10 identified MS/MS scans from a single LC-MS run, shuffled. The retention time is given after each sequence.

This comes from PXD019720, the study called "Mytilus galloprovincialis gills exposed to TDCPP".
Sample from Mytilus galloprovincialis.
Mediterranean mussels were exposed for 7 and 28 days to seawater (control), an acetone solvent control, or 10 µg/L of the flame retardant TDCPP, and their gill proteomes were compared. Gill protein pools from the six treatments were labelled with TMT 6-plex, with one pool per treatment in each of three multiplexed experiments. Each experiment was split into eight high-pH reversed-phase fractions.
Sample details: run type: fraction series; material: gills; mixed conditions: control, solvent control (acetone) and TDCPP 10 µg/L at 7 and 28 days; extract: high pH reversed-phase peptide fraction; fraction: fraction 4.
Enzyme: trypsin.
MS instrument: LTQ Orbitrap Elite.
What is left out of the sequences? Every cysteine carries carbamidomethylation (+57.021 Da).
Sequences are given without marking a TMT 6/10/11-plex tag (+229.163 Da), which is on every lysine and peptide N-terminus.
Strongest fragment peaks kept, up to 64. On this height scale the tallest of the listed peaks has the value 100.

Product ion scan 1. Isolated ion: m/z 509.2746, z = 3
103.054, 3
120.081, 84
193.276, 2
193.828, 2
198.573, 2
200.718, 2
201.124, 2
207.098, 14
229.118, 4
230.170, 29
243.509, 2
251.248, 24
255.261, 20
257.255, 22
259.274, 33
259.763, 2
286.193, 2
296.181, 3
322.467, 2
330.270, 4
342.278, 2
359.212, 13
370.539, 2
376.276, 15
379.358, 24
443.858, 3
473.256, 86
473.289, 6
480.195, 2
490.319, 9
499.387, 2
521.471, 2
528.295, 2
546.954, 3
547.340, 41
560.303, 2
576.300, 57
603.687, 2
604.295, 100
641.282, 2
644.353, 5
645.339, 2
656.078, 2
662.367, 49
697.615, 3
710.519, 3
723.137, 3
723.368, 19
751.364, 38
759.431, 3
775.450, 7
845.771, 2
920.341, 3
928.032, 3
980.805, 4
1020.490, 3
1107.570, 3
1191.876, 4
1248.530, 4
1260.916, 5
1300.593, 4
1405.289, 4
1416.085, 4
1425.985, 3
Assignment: ENMFLDGNK - 99%
Peak annotations:
103.054, 3 <?>
120.081, 84 <F immonium>
193.276, 2 <?>
193.828, 2 <?>
198.573, 2 <?>
200.718, 2 <?>
201.124, 2 <internal LD-28>
207.098, 14 <?>
229.118, 4 <internal LD>
230.170, 29 <whole tag>
243.509, 2 <?>
251.248, 24 <?>
255.261, 20 <?>
257.255, 22 <?>
259.274, 33 <?>
259.763, 2 <?>
286.193, 2 <?>
296.181, 3 <?>
322.467, 2 <?>
330.270, 4 <?>
342.278, 2 <?>
359.212, 13 <b1>
370.539, 2 <?>
376.276, 15 <y1>
379.358, 24 <?>
443.858, 3 <?>
473.256, 86 <b2>
473.289, 6 <y2-17>
480.195, 2 <?>
490.319, 9 <y2>
499.387, 2 <?>
521.471, 2 <?>
528.295, 2 <?>
546.954, 3 <?>
547.340, 41 <y3>
560.303, 2 <?>
576.300, 57 <a3>
603.687, 2 <?>
604.295, 100 <b3>
641.282, 2 <?>
644.353, 5 <y4-18>
645.339, 2 <y4-17>
656.078, 2 <?>
662.367, 49 <y4>
697.615, 3 <?>
710.519, 3 <?>
723.137, 3 <?>
723.368, 19 <a4>
751.364, 38 <b4>
759.431, 3 <?>
775.450, 7 <y5>
845.771, 2 <?>
920.341, 3 <?>
928.032, 3 <?>
980.805, 4 <?>
1020.490, 3 <?>
1107.570, 3 <?>
1191.876, 4 <?>
1248.530, 4 <?>
1260.916, 5 <?>
1300.593, 4 <?>
1405.289, 4 <?>
1416.085, 4 <?>
1425.985, 3 <?>
Recorded at 118.8 min

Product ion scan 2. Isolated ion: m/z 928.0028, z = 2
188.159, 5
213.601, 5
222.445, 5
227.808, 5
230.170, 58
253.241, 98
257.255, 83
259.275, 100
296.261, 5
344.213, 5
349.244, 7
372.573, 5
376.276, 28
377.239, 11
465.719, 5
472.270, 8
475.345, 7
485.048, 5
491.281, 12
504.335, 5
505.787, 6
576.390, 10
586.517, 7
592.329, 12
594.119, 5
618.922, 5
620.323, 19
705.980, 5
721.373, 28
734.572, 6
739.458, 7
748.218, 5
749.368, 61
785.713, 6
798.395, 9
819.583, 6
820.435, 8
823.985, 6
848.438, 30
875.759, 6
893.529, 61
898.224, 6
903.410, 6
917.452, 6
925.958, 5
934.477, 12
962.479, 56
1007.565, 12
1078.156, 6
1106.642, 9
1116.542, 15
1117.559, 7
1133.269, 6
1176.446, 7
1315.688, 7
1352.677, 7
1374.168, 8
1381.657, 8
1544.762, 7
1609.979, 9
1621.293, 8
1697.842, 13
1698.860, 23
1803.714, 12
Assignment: FNEEVNPGYTVK - 99%
Peak annotations:
188.159, 5 <?>
213.601, 5 <?>
222.445, 5 <?>
227.808, 5 <?>
230.170, 58 <whole tag>
253.241, 98 <?>
257.255, 83 <?>
259.275, 100 <?>
296.261, 5 <?>
344.213, 5 <?>
349.244, 7 <a1>
372.573, 5 <?>
376.276, 28 <y1>
377.239, 11 <b1>
465.719, 5 <?>
472.270, 8 <?>
475.345, 7 <y2>
485.048, 5 <?>
491.281, 12 <b2>
504.335, 5 <?>
505.787, 6 <?>
576.390, 10 <y3>
586.517, 7 <?>
592.329, 12 <a3>
594.119, 5 <?>
618.922, 5 <?>
620.323, 19 <b3>
705.980, 5 <?>
721.373, 28 <a4>
734.572, 6 <?>
739.458, 7 <y4>
748.218, 5 <?>
749.368, 61 <b4>
785.713, 6 <?>
798.395, 9 <?>
819.583, 6 <?>
820.435, 8 <a5>
823.985, 6 <?>
848.438, 30 <b5>
875.759, 6 <?>
893.529, 61 <y6>
898.224, 6 <?>
903.410, 6 <?>
917.452, 6 <?>
925.958, 5 <?>
934.477, 12 <?>
962.479, 56 <b6>
1007.565, 12 <y7>
1078.156, 6 <?>
1106.642, 9 <y8>
1116.542, 15 <?>
1117.559, 7 <?>
1133.269, 6 <?>
1176.446, 7 <?>
1315.688, 7 <?>
1352.677, 7 <?>
1374.168, 8 <?>
1381.657, 8 <?>
1544.762, 7 <?>
1609.979, 9 <?>
1621.293, 8 <?>
1697.842, 13 <?>
1698.860, 23 <?>
1803.714, 12 <?>
Recorded at 121.0 min

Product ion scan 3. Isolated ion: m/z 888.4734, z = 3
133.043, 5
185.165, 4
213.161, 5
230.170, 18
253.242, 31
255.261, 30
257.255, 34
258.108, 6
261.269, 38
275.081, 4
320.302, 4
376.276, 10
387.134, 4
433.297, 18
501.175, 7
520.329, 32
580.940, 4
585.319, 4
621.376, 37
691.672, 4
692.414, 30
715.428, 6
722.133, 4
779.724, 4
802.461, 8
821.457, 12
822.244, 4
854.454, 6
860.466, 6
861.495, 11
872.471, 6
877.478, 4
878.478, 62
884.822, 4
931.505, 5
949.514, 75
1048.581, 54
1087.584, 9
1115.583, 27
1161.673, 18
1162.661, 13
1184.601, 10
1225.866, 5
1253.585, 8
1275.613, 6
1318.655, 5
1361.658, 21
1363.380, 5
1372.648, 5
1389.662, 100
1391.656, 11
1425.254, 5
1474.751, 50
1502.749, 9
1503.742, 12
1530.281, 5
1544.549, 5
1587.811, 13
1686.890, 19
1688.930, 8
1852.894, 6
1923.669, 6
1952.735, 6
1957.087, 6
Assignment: RSELSSPECNILVAGEATSGK - 99%
Peak annotations:
133.043, 5 <C(cam) immonium>
185.165, 4 <internal LV-28>
213.161, 5 <internal LV>
230.170, 18 <whole tag>
253.242, 31 <?>
255.261, 30 <?>
257.255, 34 <?>
258.108, 6 <internal AGE>
261.269, 38 <?>
275.081, 4 <internal CN>
320.302, 4 <?>
376.276, 10 <y1>
387.134, 4 <internal PEC>
433.297, 18 <y2>
501.175, 7 <internal PECN>
520.329, 32 <y3>
580.940, 4 <?>
585.319, 4 <b3-17>
621.376, 37 <y4>
691.672, 4 <?>
692.414, 30 <y5>
715.428, 6 <b4>
722.133, 4 <?>
779.724, 4 <?>
802.461, 8 <b5>
821.457, 12 <y6>
822.244, 4 <?>
854.454, 6 <?>
860.466, 6 <y7-18>
861.495, 11 <?>
872.471, 6 <b6-17>
877.478, 4 <?>
878.478, 62 <y7>
884.822, 4 <?>
931.505, 5 <y8-18>
949.514, 75 <y8>
1048.581, 54 <y9>
1087.584, 9 <?>
1115.583, 27 <b8>
1161.673, 18 <y10>
1162.661, 13 <?>
1184.601, 10 <?>
1225.866, 5 <?>
1253.585, 8 <?>
1275.613, 6 <b9>
1318.655, 5 <?>
1361.658, 21 <?>
1363.380, 5 <?>
1372.648, 5 <?>
1389.662, 100 <b10>
1391.656, 11 <?>
1425.254, 5 <?>
1474.751, 50 <a11>
1502.749, 9 <b11>
1503.742, 12 <b11+i>
1530.281, 5 <?>
1544.549, 5 <?>
1587.811, 13 <?>
1686.890, 19 <?>
1688.930, 8 <?>
1852.894, 6 <?>
1923.669, 6 <?>
1952.735, 6 <?>
1957.087, 6 <?>
Recorded at 118.0 min

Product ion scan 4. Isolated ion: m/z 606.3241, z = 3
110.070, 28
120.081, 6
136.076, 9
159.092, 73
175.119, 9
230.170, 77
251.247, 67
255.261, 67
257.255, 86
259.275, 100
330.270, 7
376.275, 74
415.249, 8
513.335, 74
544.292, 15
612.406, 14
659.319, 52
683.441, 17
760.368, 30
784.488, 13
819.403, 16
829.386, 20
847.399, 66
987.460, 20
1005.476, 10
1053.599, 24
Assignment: ANEDTSWTAVHK - 99%
Peak annotations:
110.070, 28 <H immonium>
120.081, 6 <?>
136.076, 9 <?>
159.092, 73 <W immonium>
175.119, 9 <?>
230.170, 77 <whole tag>
251.247, 67 <?>
255.261, 67 <?>
257.255, 86 <?>
259.275, 100 <?>
330.270, 7 <?>
376.275, 74 <y1>
415.249, 8 <b2>
513.335, 74 <y2>
544.292, 15 <b3>
612.406, 14 <y3>
659.319, 52 <b4>
683.441, 17 <y4>
760.368, 30 <b5>
784.488, 13 <y5>
819.403, 16 <a6>
829.386, 20 <b6-18>
847.399, 66 <b6>
987.460, 20 <?>
1005.476, 10 <?>
1053.599, 24 <?>
Recorded at 86.0 min

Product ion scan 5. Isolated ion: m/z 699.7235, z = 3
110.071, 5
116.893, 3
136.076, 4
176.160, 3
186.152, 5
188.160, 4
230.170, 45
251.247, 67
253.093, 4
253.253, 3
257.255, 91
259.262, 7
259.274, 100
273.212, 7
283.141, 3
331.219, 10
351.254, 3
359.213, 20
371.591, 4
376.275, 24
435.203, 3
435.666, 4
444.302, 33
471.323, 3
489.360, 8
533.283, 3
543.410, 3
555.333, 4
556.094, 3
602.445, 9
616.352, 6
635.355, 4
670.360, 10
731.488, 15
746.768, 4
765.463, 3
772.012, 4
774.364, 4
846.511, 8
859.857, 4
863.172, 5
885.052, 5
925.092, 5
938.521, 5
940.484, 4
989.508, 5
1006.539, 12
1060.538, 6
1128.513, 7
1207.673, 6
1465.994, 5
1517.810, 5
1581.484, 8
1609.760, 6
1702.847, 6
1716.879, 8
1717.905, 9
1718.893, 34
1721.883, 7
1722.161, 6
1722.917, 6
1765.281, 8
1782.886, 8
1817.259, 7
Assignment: EIM[Oxidation]DKCDEIIK - 99%
Peak annotations:
110.071, 5 <?>
116.893, 3 <?>
136.076, 4 <?>
176.160, 3 <?>
186.152, 5 <?>
188.160, 4 <?>
230.170, 45 <whole tag>
251.247, 67 <?>
253.093, 4 <?>
253.253, 3 <?>
257.255, 91 <?>
259.262, 7 <?>
259.274, 100 <?>
273.212, 7 <?>
283.141, 3 <?>
331.219, 10 <a1>
351.254, 3 <?>
359.213, 20 <b1>
371.591, 4 <?>
376.275, 24 <y1>
435.203, 3 <?>
435.666, 4 <?>
444.302, 33 <a2>
471.323, 3 <?>
489.360, 8 <y2>
533.283, 3 <?>
543.410, 3 <?>
555.333, 4 <b3-64>
556.094, 3 <?>
602.445, 9 <y3>
616.352, 6 <?>
635.355, 4 <?>
670.360, 10 <b4-64>
731.488, 15 <y4>
746.768, 4 <?>
765.463, 3 <?>
772.012, 4 <?>
774.364, 4 <?>
846.511, 8 <y5>
859.857, 4 <?>
863.172, 5 <?>
885.052, 5 <?>
925.092, 5 <?>
938.521, 5 <?>
940.484, 4 <?>
989.508, 5 <y6-17>
1006.539, 12 <y6>
1060.538, 6 <?>
1128.513, 7 <?>
1207.673, 6 <?>
1465.994, 5 <?>
1517.810, 5 <?>
1581.484, 8 <?>
1609.760, 6 <?>
1702.847, 6 <?>
1716.879, 8 <?>
1717.905, 9 <?>
1718.893, 34 <?>
1721.883, 7 <b10>
1722.161, 6 <?>
1722.917, 6 <?>
1765.281, 8 <?>
1782.886, 8 <?>
1817.259, 7 <?>
Recorded at 103.3 min

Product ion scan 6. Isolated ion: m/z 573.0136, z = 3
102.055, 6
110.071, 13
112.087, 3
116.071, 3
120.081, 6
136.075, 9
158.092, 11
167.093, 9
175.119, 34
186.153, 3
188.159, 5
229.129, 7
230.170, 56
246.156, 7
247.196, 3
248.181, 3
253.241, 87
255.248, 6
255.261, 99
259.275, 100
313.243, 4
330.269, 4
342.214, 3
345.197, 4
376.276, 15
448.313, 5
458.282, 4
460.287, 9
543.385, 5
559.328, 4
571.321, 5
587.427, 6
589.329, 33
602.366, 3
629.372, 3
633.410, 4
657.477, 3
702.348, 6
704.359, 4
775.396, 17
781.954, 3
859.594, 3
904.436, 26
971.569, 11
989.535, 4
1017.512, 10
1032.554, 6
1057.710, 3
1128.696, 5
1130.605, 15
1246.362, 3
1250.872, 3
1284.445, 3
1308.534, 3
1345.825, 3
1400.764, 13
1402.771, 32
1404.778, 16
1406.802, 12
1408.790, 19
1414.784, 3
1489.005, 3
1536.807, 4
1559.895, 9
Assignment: KLIEADETLAR - 99%
Peak annotations:
102.055, 6 <E immonium>
110.071, 13 <?>
112.087, 3 <R-17 immonium>
116.071, 3 <?>
120.081, 6 <?>
136.075, 9 <?>
158.092, 11 <y1-17>
167.093, 9 <?>
175.119, 34 <y1>
186.153, 3 <?>
188.159, 5 <?>
229.129, 7 <y2-17>
230.170, 56 <whole tag>
246.156, 7 <y2>
247.196, 3 <?>
248.181, 3 <?>
253.241, 87 <?>
255.248, 6 <?>
255.261, 99 <?>
259.275, 100 <?>
313.243, 4 <?>
330.269, 4 <?>
342.214, 3 <y3-17>
345.197, 4 <?>
376.276, 15 <?>
448.313, 5 <?>
458.282, 4 <?>
460.287, 9 <y4>
543.385, 5 <?>
559.328, 4 <?>
571.321, 5 <y5-18>
587.427, 6 <b1>
589.329, 33 <y5>
602.366, 3 <?>
629.372, 3 <b7^2>
633.410, 4 <?>
657.477, 3 <?>
702.348, 6 <?>
704.359, 4 <y6>
775.396, 17 <y7>
781.954, 3 <?>
859.594, 3 <?>
904.436, 26 <y8>
971.569, 11 <?>
989.535, 4 <?>
1017.512, 10 <y9>
1032.554, 6 <?>
1057.710, 3 <?>
1128.696, 5 <b6>
1130.605, 15 <y10>
1246.362, 3 <?>
1250.872, 3 <?>
1284.445, 3 <?>
1308.534, 3 <?>
1345.825, 3 <?>
1400.764, 13 <?>
1402.771, 32 <?>
1404.778, 16 <?>
1406.802, 12 <?>
1408.790, 19 <?>
1414.784, 3 <?>
1489.005, 3 <?>
1536.807, 4 <?>
1559.895, 9 <?>
Recorded at 98.1 min

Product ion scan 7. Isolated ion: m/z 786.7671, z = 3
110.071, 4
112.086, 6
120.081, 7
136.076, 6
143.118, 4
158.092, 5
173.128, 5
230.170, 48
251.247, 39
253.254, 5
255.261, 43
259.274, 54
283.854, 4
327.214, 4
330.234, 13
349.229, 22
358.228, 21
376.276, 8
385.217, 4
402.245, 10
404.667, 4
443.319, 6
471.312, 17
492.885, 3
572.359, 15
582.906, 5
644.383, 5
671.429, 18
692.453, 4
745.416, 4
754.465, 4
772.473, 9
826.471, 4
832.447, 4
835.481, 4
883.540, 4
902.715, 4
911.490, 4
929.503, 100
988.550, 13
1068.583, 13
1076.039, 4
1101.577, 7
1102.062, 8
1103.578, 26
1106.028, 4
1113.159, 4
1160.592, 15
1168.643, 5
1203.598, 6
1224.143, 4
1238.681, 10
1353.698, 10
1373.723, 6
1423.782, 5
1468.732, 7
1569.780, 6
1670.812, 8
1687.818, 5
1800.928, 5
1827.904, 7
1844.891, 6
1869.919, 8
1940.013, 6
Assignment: QITVTTDDGIRPSTIENLR - 99%
Peak annotations:
110.071, 4 <?>
112.086, 6 <R-17 immonium>
120.081, 7 <?>
136.076, 6 <?>
143.118, 4 <?>
158.092, 5 <y1-17>
173.128, 5 <?>
230.170, 48 <whole tag>
251.247, 39 <?>
253.254, 5 <?>
255.261, 43 <?>
259.274, 54 <?>
283.854, 4 <?>
327.214, 4 <internal GIR>
330.234, 13 <a1>
349.229, 22 <?>
358.228, 21 <b1>
376.276, 8 <?>
385.217, 4 <y3-17>
402.245, 10 <y3>
404.667, 4 <?>
443.319, 6 <a2>
471.312, 17 <b2>
492.885, 3 <?>
572.359, 15 <b3>
582.906, 5 <?>
644.383, 5 <?>
671.429, 18 <b4>
692.453, 4 <?>
745.416, 4 <y6>
754.465, 4 <b5-18>
772.473, 9 <b5>
826.471, 4 <?>
832.447, 4 <y7>
835.481, 4 <?>
883.540, 4 <?>
902.715, 4 <?>
911.490, 4 <y8-18>
929.503, 100 <y8>
988.550, 13 <b7>
1068.583, 13 <y9-17>
1076.039, 4 <?>
1101.577, 7 <?>
1102.062, 8 <?>
1103.578, 26 <b8>
1106.028, 4 <?>
1113.159, 4 <?>
1160.592, 15 <b9>
1168.643, 5 <?>
1203.598, 6 <?>
1224.143, 4 <?>
1238.681, 10 <y11-17>
1353.698, 10 <y12-17>
1373.723, 6 <?>
1423.782, 5 <?>
1468.732, 7 <y13-17>
1569.780, 6 <y14-17>
1670.812, 8 <?>
1687.818, 5 <?>
1800.928, 5 <?>
1827.904, 7 <?>
1844.891, 6 <?>
1869.919, 8 <?>
1940.013, 6 <b16-17>
Recorded at 123.8 min

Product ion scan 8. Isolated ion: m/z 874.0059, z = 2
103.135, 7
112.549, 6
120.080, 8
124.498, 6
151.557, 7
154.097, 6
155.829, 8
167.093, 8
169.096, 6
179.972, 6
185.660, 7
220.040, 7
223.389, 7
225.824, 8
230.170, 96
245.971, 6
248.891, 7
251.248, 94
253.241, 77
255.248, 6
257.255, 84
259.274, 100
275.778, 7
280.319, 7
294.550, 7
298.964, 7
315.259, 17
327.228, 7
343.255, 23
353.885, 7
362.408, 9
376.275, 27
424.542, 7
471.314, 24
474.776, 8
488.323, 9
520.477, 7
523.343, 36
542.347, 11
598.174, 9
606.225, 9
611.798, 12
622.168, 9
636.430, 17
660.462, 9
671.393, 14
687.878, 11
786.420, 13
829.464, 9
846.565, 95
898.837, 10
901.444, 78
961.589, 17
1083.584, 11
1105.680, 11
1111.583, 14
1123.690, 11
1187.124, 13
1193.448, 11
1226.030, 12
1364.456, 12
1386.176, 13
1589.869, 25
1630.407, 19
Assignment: IQAEDDPLLFK - 99%
Peak annotations:
103.135, 7 <?>
112.549, 6 <?>
120.080, 8 <F immonium>
124.498, 6 <?>
151.557, 7 <?>
154.097, 6 <?>
155.829, 8 <?>
167.093, 8 <?>
169.096, 6 <?>
179.972, 6 <?>
185.660, 7 <?>
220.040, 7 <?>
223.389, 7 <?>
225.824, 8 <?>
230.170, 96 <whole tag>
245.971, 6 <?>
248.891, 7 <?>
251.248, 94 <?>
253.241, 77 <?>
255.248, 6 <?>
257.255, 84 <?>
259.274, 100 <?>
275.778, 7 <?>
280.319, 7 <?>
294.550, 7 <?>
298.964, 7 <?>
315.259, 17 <a1>
327.228, 7 <?>
343.255, 23 <b1>
353.885, 7 <?>
362.408, 9 <?>
376.275, 27 <y1>
424.542, 7 <?>
471.314, 24 <b2>
474.776, 8 <?>
488.323, 9 <?>
520.477, 7 <?>
523.343, 36 <y2>
542.347, 11 <b3>
598.174, 9 <?>
606.225, 9 <?>
611.798, 12 <?>
622.168, 9 <?>
636.430, 17 <y3>
660.462, 9 <?>
671.393, 14 <b4>
687.878, 11 <?>
786.420, 13 <b5>
829.464, 9 <?>
846.565, 95 <y5>
898.837, 10 <?>
901.444, 78 <b6>
961.589, 17 <y6>
1083.584, 11 <a8>
1105.680, 11 <?>
1111.583, 14 <b8>
1123.690, 11 <?>
1187.124, 13 <?>
1193.448, 11 <?>
1226.030, 12 <?>
1364.456, 12 <?>
1386.176, 13 <?>
1589.869, 25 <?>
1630.407, 19 <?>
Recorded at 159.4 min

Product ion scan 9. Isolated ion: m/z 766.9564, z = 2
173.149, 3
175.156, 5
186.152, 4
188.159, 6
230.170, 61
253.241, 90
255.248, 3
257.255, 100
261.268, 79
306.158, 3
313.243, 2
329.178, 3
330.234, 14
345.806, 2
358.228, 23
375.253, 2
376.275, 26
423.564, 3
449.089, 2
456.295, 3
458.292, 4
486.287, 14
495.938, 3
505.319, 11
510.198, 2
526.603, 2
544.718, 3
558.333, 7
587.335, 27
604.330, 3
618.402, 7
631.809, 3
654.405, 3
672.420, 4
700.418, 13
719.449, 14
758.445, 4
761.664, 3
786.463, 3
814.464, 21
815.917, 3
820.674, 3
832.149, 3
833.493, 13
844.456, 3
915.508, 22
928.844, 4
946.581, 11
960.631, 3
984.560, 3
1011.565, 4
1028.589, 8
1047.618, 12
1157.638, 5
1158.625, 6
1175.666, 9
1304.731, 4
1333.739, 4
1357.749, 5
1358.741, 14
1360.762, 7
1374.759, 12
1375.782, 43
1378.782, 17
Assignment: QQTINTLEK - 99%
Peak annotations:
173.149, 3 <?>
175.156, 5 <?>
186.152, 4 <?>
188.159, 6 <?>
230.170, 61 <whole tag>
253.241, 90 <?>
255.248, 3 <?>
257.255, 100 <?>
261.268, 79 <?>
306.158, 3 <?>
313.243, 2 <?>
329.178, 3 <?>
330.234, 14 <a1>
345.806, 2 <?>
358.228, 23 <b1>
375.253, 2 <?>
376.275, 26 <y1>
423.564, 3 <?>
449.089, 2 <?>
456.295, 3 <?>
458.292, 4 <a2>
486.287, 14 <b2>
495.938, 3 <?>
505.319, 11 <y2>
510.198, 2 <?>
526.603, 2 <?>
544.718, 3 <?>
558.333, 7 <?>
587.335, 27 <b3>
604.330, 3 <?>
618.402, 7 <y3>
631.809, 3 <?>
654.405, 3 <?>
672.420, 4 <a4>
700.418, 13 <b4>
719.449, 14 <y4>
758.445, 4 <precursor-17^2>
761.664, 3 <?>
786.463, 3 <a5>
814.464, 21 <b5>
815.917, 3 <?>
820.674, 3 <?>
832.149, 3 <?>
833.493, 13 <y5>
844.456, 3 <?>
915.508, 22 <b6>
928.844, 4 <?>
946.581, 11 <y6>
960.631, 3 <?>
984.560, 3 <?>
1011.565, 4 <b7-17>
1028.589, 8 <b7>
1047.618, 12 <y7>
1157.638, 5 <b8>
1158.625, 6 <?>
1175.666, 9 <?>
1304.731, 4 <?>
1333.739, 4 <?>
1357.749, 5 <?>
1358.741, 14 <?>
1360.762, 7 <?>
1374.759, 12 <?>
1375.782, 43 <?>
1378.782, 17 <?>
Recorded at 87.6 min

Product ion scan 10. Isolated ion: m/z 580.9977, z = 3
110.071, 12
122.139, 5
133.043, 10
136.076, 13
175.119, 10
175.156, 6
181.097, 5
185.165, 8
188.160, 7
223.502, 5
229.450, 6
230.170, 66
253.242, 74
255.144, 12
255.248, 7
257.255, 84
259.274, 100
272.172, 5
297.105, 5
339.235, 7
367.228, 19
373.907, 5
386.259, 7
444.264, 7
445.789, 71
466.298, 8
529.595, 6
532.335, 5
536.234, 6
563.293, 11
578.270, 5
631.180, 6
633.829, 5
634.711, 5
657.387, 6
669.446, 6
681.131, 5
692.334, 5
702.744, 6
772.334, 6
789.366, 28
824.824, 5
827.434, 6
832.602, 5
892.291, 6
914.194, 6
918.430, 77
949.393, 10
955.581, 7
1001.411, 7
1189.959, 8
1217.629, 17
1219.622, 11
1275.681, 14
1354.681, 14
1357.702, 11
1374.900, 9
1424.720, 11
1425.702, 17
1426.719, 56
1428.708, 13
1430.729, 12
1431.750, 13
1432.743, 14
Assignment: HVKPEEYQPR - 99%
Peak annotations:
110.071, 12 <H immonium>
122.139, 5 <?>
133.043, 10 <?>
136.076, 13 <Y immonium>
175.119, 10 <y1>
175.156, 6 <?>
181.097, 5 <?>
185.165, 8 <?>
188.160, 7 <?>
223.502, 5 <?>
229.450, 6 <?>
230.170, 66 <whole tag>
253.242, 74 <?>
255.144, 12 <y2-17>
255.248, 7 <?>
257.255, 84 <?>
259.274, 100 <?>
272.172, 5 <y2>
297.105, 5 <?>
339.235, 7 <a1>
367.228, 19 <b1>
373.907, 5 <?>
386.259, 7 <?>
444.264, 7 <?>
445.789, 71 <?>
466.298, 8 <b2>
529.595, 6 <?>
532.335, 5 <?>
536.234, 6 <?>
563.293, 11 <y4>
578.270, 5 <?>
631.180, 6 <?>
633.829, 5 <?>
634.711, 5 <?>
657.387, 6 <?>
669.446, 6 <?>
681.131, 5 <?>
692.334, 5 <y5>
702.744, 6 <?>
772.334, 6 <?>
789.366, 28 <?>
824.824, 5 <?>
827.434, 6 <?>
832.602, 5 <?>
892.291, 6 <?>
914.194, 6 <?>
918.430, 77 <y7>
949.393, 10 <?>
955.581, 7 <?>
1001.411, 7 <?>
1189.959, 8 <?>
1217.629, 17 <?>
1219.622, 11 <?>
1275.681, 14 <y8>
1354.681, 14 <?>
1357.702, 11 <?>
1374.900, 9 <?>
1424.720, 11 <?>
1425.702, 17 <?>
1426.719, 56 <?>
1428.708, 13 <?>
1430.729, 12 <?>
1431.750, 13 <?>
1432.743, 14 <?>
Recorded at 44.5 min